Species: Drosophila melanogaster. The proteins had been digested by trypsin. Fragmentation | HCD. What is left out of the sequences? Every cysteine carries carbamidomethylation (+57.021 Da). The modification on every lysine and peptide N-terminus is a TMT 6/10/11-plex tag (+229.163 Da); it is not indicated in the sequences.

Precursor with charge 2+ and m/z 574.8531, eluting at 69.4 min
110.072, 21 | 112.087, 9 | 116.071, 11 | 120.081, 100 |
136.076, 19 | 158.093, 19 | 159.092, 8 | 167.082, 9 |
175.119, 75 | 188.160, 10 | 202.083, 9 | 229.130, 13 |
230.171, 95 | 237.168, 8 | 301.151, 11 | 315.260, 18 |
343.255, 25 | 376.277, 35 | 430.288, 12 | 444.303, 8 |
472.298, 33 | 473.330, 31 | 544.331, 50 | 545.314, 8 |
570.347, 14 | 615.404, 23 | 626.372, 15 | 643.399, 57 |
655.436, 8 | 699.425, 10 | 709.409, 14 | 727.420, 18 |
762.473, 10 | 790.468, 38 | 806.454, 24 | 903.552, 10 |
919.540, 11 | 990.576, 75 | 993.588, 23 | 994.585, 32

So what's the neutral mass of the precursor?
Take the m/z, subtract 1.00728, multiply what remains by 2, and you get 1147.692 Da.

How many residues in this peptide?
8 residues in total.

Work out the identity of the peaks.
mz,ion
175.12,y1 +R
806.45,y7
343.26,b1 +L
430.29,b2 +S
544.33,b3 +N
643.40,b4 +V
790.47,b5 +F
903.55,b6 +L
158.09,y1-NH3
229.13,y2-NH3
626.37,b4-NH3
315.26,a1
615.40,a4
762.47,a5
202.08,internal SN
301.15,internal SNV
112.09,R-NH3 immonium
120.08,F immonium
230.17,intact tag

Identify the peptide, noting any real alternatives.
LSNVFLAR
Confidence: near certain

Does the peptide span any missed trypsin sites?
The peptide contains none.

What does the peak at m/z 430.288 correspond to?
The ion at m/z 430.288 is b2, corresponding to the first 2 residues (LS), charge 1+.

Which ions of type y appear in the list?
y1 and y7.